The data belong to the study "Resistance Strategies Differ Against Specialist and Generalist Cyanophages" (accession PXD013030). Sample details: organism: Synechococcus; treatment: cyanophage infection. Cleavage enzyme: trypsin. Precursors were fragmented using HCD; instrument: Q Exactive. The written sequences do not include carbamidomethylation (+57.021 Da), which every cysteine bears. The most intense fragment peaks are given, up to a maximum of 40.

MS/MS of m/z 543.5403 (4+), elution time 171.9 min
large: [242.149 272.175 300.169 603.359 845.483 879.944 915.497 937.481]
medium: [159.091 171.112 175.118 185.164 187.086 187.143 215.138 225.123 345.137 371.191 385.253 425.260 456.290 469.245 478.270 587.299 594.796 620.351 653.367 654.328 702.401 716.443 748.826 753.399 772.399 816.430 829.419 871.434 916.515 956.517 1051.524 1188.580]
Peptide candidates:
1. IWITNEIIHNPSVNDHLR: moderate
2. LWITNEIIHNPSVNDHLR: very low
These differ only by I and L, which have the same mass.
Measured neutral mass: 2170.132 Da
Fragment matches for the leading candidate:
y1	175.118
y3	425.260
y5	654.328
y6	753.399
y8	937.481
y8++	469.245
y9	1051.524
y10	1188.580
y10++	594.796
y13++	772.399
y14++	829.419
y15++	879.944
b2	300.169
b14++	816.430
y15-NH3++	871.434
a2	272.175
internal-IT-CO	187.143
internal-IT	215.138
internal-TNE	345.137
Imm-W	159.091